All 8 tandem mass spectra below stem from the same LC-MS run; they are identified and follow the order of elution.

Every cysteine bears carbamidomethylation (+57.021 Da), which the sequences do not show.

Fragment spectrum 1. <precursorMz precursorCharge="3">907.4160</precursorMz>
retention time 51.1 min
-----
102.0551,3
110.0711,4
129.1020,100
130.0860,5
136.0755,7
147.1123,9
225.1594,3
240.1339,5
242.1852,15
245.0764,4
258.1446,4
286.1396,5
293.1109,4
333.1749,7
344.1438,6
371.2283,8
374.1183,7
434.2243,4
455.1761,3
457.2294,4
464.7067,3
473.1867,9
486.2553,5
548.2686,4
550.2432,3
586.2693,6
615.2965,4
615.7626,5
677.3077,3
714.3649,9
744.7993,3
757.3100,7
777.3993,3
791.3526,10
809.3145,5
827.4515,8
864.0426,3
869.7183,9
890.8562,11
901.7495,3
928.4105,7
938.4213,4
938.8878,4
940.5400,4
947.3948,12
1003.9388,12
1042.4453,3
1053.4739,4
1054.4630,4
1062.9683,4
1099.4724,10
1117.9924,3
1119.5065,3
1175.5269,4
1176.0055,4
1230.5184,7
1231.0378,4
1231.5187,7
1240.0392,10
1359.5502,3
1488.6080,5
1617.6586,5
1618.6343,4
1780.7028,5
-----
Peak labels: {"147.1123": "y1 +K", "333.1749": "y3 +GE", "434.2243": "y4 +T", "548.2686": "y5 +N", "677.3077": "y6 +E", "791.3526": "y7 +N", "928.4105": "y8 +H", "464.7067": "y8²⁺", "1042.4453": "y9 +N", "1099.4724": "y10 +G", "550.2432": "y10²⁺", "1230.5184": "y11 +M", "615.7626": "y11²⁺", "1359.5502": "y12 +E", "1488.6080": "y13 +E", "744.7993": "y13²⁺", "1617.6586": "y14 +E", "809.3145": "y14²⁺", "1780.7028": "y15 +Y", "890.8562": "y15²⁺", "947.3948": "y16²⁺ +L", "1003.9388": "y17²⁺ +I", "1053.4739": "y18²⁺ +V", "1117.9924": "y19²⁺ +E", "1175.5269": "y20²⁺ +D", "1240.0392": "y21²⁺ +E", "869.7183": "y22³⁺ +K", "242.1852": "b2 +LK", "371.2283": "b3 +E", "486.2553": "b4 +D", "615.2965": "b5 +E", "714.3649": "b6 +V", "827.4515": "b7 +I", "940.5400": "b8 +L", "129.1020": "y1-H2O", "130.0860": "y1-NH3", "258.1446": "y2-H2O", "938.8878": "y16-NH3²⁺", "1231.0378": "y21-H2O²⁺", "1231.5187": "y21-NH3²⁺", "225.1594": "b2-NH3", "901.7495": "prec-NH3³⁺", "245.0764": "int. ED", "293.1109": "int. YE", "344.1438": "int. DEV", "374.1183": "int. EDE", "457.2294": "int. DEVI", "473.1867": "int. EDEV", "102.0551": "E immonium", "110.0711": "H immonium", "136.0755": "Y immonium"}
Best match: LKEDEVILYEEEMGNHNENTGEK [very high]
Mods: none
Precursor mass error: -0.8 ppm
Matched intensity: 88%
Order taken from the database: G21-E22

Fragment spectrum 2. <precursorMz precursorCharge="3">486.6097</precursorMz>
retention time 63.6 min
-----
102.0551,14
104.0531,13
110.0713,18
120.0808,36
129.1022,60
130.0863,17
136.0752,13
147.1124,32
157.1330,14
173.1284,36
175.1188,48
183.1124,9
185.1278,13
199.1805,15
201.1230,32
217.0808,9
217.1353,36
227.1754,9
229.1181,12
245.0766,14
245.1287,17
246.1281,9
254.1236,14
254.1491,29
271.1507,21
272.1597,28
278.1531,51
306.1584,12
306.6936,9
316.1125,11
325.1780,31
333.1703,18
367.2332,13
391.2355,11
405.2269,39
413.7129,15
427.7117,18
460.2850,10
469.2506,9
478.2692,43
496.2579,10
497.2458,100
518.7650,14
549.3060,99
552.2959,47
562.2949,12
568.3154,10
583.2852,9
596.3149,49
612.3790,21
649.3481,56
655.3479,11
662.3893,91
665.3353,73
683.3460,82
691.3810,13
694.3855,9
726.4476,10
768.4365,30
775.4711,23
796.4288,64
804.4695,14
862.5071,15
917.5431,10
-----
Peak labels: {"147.1124": "y1 +K", "278.1531": "y2 +M", "391.2355": "y3 +I", "478.2692": "y4 +S", "549.3060": "y5 +A", "662.3893": "y6 +L", "775.4711": "y7 +L", "862.5071": "y8 +S", "271.1507": "b2 +NR", "497.2458": "b4 +PQ[Deamidated]", "596.3149": "b5 +V", "683.3460": "b6 +S", "796.4288": "b7 +L", "129.1022": "y1-H2O", "130.0863": "y1-NH3", "254.1236": "b2-NH3", "665.3353": "b6-H2O", "333.1703": "b6-H2O²⁺", "469.2506": "a4", "568.3154": "a5", "655.3479": "a6", "768.4365": "a7", "157.1330": "int. LA-CO", "173.1284": "int. SL-CO", "183.1124": "int. SL-H2O", "185.1278": "int. LA", "199.1805": "int. LL-CO", "201.1230": "int. SL", "227.1754": "int. LL", "229.1181": "int. Q[Deamidated]V", "254.1491": "int. LAS-H2O", "272.1597": "int. LAS", "104.0531": "M immonium"}
Best match: NRPQ[Deamidated]VSLLASIMK [very high]
Mods: deamidation on Q4
Precursor mass error: +0.1 ppm
Matched intensity: 65%
Order taken from the database: N1-R2, P3-Q4

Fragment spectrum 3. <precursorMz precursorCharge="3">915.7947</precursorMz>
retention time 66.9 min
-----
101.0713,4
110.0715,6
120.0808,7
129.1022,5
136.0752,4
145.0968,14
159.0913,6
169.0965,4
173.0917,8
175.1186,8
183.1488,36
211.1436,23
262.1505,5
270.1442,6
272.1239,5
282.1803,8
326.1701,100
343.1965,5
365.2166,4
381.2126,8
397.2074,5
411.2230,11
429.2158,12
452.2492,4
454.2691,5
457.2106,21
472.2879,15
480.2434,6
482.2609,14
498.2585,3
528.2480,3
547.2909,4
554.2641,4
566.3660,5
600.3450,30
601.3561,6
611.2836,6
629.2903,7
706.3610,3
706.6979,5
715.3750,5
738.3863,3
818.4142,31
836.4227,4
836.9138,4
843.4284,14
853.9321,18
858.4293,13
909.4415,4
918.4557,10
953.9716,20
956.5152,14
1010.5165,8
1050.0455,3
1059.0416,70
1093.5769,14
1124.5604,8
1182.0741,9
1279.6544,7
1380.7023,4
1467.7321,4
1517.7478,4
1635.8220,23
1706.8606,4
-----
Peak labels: {"175.1186": "y1 +R", "262.1505": "y2 +S", "472.2879": "y4 +PI", "600.3450": "y5 +Q", "715.3750": "y6 +D", "843.4284": "y7 +Q", "956.5152": "y8 +L", "1093.5769": "y9 +H", "547.2909": "y9²⁺", "1279.6544": "y10 +W", "1380.7023": "y11 +T", "1467.7321": "y12 +S", "1635.8220": "y14 +PA", "818.4142": "y14²⁺", "1706.8606": "y15 +A", "853.9321": "y15²⁺", "918.4557": "y16²⁺ +E", "953.9716": "y17²⁺ +A", "1010.5165": "y18²⁺ +L", "1059.0416": "y19²⁺ +P", "1124.5604": "y20²⁺ +M", "1182.0741": "y21²⁺ +D", "858.4293": "y23³⁺ +PL", "173.0917": "b2 +TA", "270.1442": "b3 +P", "498.2585": "b5 +LD", "629.2903": "b6 +M", "909.4415": "y16-H2O²⁺", "1050.0455": "y19-H2O²⁺", "365.2166": "b4-H2O", "480.2434": "b5-H2O", "611.2836": "b6-H2O", "145.0968": "a2", "169.0965": "int. AP", "183.1488": "int. PL-CO", "211.1436": "int. PL", "272.1239": "int. AEA", "282.1803": "int. APL", "326.1701": "int. PLD", "397.2074": "int. APLD", "411.2230": "int. PLAE", "457.2106": "int. PLDM", "482.2609": "int. PLAEA", "554.2641": "int. PLDMP", "101.0713": "Q immonium", "110.0715": "H immonium", "159.0913": "W immonium"}
Best match: TAPLDMPLAEAPASTWHLQDQPISR [very high]
Mods: none
Precursor mass error: +1.1 ppm
Matched intensity: 88%
Order taken from the database: T1-A2, P12-A13, P22-I23

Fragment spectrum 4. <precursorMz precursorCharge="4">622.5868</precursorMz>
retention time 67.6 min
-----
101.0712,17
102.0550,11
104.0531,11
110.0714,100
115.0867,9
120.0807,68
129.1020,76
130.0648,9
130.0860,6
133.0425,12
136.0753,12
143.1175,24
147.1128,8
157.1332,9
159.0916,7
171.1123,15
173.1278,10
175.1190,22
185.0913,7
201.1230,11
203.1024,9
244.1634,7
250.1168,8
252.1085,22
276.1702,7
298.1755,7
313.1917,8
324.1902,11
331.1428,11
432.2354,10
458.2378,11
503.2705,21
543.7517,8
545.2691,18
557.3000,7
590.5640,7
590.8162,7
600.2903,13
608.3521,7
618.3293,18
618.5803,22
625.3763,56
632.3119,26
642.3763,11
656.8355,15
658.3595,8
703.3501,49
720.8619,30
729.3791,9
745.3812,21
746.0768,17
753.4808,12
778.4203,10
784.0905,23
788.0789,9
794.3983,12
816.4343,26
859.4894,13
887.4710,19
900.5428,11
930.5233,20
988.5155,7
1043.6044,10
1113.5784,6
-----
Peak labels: {"147.1128": "y1 +K", "244.1634": "y2 +P", "625.3763": "y5 +PRQ", "313.1917": "y5²⁺", "753.4808": "y6 +K", "900.5428": "y7 +F", "746.0768": "y18³⁺", "784.0905": "y19³⁺ +N", "252.1085": "b2 +HN", "543.7517": "b9²⁺", "600.2903": "b10²⁺ +L", "656.8355": "b11²⁺ +L", "720.8619": "b12²⁺ +Q", "794.3983": "b13²⁺ +F", "129.1020": "y1-H2O", "130.0860": "y1-NH3", "608.3521": "y5-NH3", "1113.5784": "b18-H2O²⁺", "618.3293": "prec-NH3⁴⁺", "276.1702": "int. FK", "101.0712": "Q immonium", "102.0550": "E immonium", "110.0714": "H immonium", "120.0807": "F immonium", "136.0753": "Y immonium", "618.5803": "prec-NH3⁴⁺ isotope"}
Best match: HNYEGTLRDLLQFFKPRQPK [very high]
Mods: none
Precursor mass error: -0.1 ppm
Matched intensity: 54%
Order taken from the database: Y3-D9, P16-Q18

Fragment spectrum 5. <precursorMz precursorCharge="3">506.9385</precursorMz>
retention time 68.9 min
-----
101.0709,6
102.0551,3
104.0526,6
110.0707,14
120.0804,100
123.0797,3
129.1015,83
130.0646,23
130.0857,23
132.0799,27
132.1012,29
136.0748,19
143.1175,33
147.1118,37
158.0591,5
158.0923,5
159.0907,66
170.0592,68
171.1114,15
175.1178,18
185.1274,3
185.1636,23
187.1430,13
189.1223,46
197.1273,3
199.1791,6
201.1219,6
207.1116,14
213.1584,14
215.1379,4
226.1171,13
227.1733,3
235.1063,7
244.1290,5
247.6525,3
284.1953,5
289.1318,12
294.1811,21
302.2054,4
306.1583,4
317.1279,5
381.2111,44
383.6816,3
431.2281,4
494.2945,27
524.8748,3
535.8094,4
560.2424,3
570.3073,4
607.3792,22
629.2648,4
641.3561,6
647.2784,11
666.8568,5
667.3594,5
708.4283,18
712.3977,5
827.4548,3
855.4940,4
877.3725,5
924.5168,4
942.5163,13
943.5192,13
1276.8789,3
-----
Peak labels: {"147.1118": "y1 +K", "294.1811": "y2 +F", "381.2111": "y3 +S", "494.2945": "y4 +I", "247.6525": "y4²⁺", "607.3792": "y5 +L", "708.4283": "y6 +T", "855.4940": "y7 +F", "942.5163": "y8 +S", "535.8094": "y9²⁺ +K", "666.8568": "y11²⁺ +FD", "129.1015": "y1-H2O", "130.0857": "y1-NH3", "924.5168": "y8-H2O", "560.2424": "b4-NH3", "647.2784": "b5-NH3", "306.1583": "a2", "187.1430": "int. TL-CO", "197.1273": "int. TL-H2O", "199.1791": "int. LI-CO", "201.1219": "int. IS", "207.1116": "int. SF-CO", "215.1379": "int. TL", "227.1733": "int. LI", "235.1063": "int. SF", "244.1290": "int. DK", "120.0804": "F immonium", "159.0907": "W immonium", "667.3594": "y11²⁺ isotope", "943.5192": "y8 isotope"}
Best match: WFDKSFTLISFK [very high]
Mods: none
Precursor mass error: +1.2 ppm
Matched intensity: 57%
Order taken from the database: F2-D3

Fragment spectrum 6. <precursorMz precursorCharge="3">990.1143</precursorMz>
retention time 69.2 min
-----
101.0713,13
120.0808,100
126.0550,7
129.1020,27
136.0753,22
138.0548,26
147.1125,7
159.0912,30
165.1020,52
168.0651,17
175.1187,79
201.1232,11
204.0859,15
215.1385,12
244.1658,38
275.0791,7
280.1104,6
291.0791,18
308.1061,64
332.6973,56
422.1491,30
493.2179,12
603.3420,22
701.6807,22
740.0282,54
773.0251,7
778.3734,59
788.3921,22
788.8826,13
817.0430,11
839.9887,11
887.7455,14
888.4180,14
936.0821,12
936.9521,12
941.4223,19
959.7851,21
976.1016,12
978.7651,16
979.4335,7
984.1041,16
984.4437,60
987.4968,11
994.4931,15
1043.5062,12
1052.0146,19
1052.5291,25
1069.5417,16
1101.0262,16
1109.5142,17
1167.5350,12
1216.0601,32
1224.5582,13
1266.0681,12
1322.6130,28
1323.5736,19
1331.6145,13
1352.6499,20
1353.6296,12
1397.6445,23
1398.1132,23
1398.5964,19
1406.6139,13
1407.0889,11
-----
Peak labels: {"175.1187": "y1 +R", "332.6973": "y5²⁺", "788.3921": "y12²⁺", "987.4968": "y15²⁺ +LRE", "1052.0146": "y16²⁺ +E", "1224.5582": "y19²⁺ +DDD", "887.7455": "y21³⁺ +NV", "308.1061": "b2 +FC", "422.1491": "b3 +N", "994.4931": "y8-NH3", "1043.5062": "y16-NH3²⁺", "1101.0262": "y17-NH3²⁺", "1216.0601": "y19-NH3²⁺", "1322.6130": "y21-NH3²⁺", "280.1104": "a2", "984.1041": "prec-H2O³⁺", "984.4437": "prec-NH3³⁺", "275.0791": "int. CN", "101.0713": "Q immonium", "120.0808": "F immonium", "136.0753": "Y immonium"}
Best match: FCNVDDDELREYCIQAFESFVRR [high]
Mods: only the fixed ones
Precursor mass error: -2.3 ppm
Matched intensity: 44%
Order taken from the database: F1-C2, L9-E11, Y12-E18, S19-R22

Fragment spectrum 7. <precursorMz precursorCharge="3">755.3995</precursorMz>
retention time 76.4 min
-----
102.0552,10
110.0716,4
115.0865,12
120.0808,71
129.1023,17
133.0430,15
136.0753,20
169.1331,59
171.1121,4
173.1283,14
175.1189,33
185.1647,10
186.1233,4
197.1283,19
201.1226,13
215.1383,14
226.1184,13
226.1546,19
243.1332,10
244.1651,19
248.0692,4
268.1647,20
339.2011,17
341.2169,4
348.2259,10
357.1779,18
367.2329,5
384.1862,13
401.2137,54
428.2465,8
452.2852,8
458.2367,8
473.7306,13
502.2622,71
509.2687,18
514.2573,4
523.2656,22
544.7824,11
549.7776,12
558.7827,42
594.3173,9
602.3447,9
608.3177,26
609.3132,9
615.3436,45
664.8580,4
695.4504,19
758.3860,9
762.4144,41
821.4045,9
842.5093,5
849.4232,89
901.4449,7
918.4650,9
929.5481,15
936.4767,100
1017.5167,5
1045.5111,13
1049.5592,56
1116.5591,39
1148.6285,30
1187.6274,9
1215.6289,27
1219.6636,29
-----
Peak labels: {"175.1189": "y1 +R", "401.2137": "y3 +PE", "502.2622": "y4 +T", "615.3436": "y5 +L", "762.4144": "y6 +F", "936.4767": "y8 +SS", "1049.5592": "y9 +L", "1148.6285": "y10 +V", "1219.6636": "y11 +A", "602.3447": "b6", "473.7306": "b9²⁺ +SCP", "523.2656": "b10²⁺ +V", "1116.5591": "b11 +A", "558.7827": "b11²⁺", "1215.6289": "b12 +V", "608.3177": "b12²⁺", "664.8580": "b13²⁺ +L", "384.1862": "y3-NH3", "918.4650": "y8-H2O", "1017.5167": "y19-NH3²⁺", "514.2573": "b10-H2O²⁺", "549.7776": "b11-H2O²⁺", "1187.6274": "a12", "169.1331": "int. PV-CO", "171.1121": "int. VA", "173.1283": "int. LS-CO", "197.1283": "int. PV", "201.1226": "int. LS", "215.1383": "int. LT", "248.0692": "int. SC", "268.1647": "int. PVA", "367.2329": "int. PVAV", "102.0552": "E immonium", "120.0808": "F immonium", "133.0430": "C(cam) immonium"}
Best match: GRLFGASCPVAVLSSFLTPER [very high]
Mods: only the fixed ones
Precursor mass error: -0.7 ppm
Matched intensity: 69%
Order taken from the database: G1-A6, S7-P9, P19-E20

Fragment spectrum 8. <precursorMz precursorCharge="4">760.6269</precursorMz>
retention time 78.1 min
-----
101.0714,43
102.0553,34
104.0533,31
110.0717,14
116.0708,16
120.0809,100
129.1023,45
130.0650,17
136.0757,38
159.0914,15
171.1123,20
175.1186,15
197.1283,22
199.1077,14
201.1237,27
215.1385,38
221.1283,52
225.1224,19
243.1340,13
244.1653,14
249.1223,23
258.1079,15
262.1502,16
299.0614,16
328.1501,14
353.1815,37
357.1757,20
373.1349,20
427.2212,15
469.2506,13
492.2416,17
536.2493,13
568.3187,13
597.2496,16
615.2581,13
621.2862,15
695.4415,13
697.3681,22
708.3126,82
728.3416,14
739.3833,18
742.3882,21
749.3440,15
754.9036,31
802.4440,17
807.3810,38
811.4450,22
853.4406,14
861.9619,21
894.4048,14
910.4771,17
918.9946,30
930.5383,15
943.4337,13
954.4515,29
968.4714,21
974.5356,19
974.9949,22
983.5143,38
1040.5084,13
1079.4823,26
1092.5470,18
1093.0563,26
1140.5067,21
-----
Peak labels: {"802.4440": "y7", "754.9036": "y13²⁺", "811.4450": "y14²⁺ +L", "861.9619": "y15²⁺ +T", "918.9946": "y16²⁺ +N", "983.5143": "y17²⁺ +E", "1092.5470": "y19²⁺ +SM", "243.1340": "b2 +EL", "615.2581": "b5 +QED", "728.3416": "b6 +I", "943.4337": "b8 +QS", "129.1023": "y1-H2O", "910.4771": "y16-NH3²⁺", "974.9949": "y17-NH3²⁺", "1040.5084": "y18-NH3²⁺", "225.1224": "b2-H2O", "353.1815": "b3-H2O", "597.2496": "b5-H2O", "102.0553": "a1", "215.1385": "a2", "357.1757": "int. DIQ", "373.1349": "int. QED", "101.0714": "Q immonium", "104.0533": "M immonium", "110.0717": "H immonium", "1093.0563": "y19²⁺ isotope"}
Best match: ELQEDIQSMENTLDVIEHLANNVKEK [high]
Mods: none
Precursor mass error: -2.7 ppm
Matched intensity: 41%
Order taken from the database: E1-L2, Q3-D5, D14-L19, A20-K26

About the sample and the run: Organism: Homo sapiens. Conditions of this sample: material: ejaculated spermatozoa. Digestion: trypsin. Ions fragmented via HCD.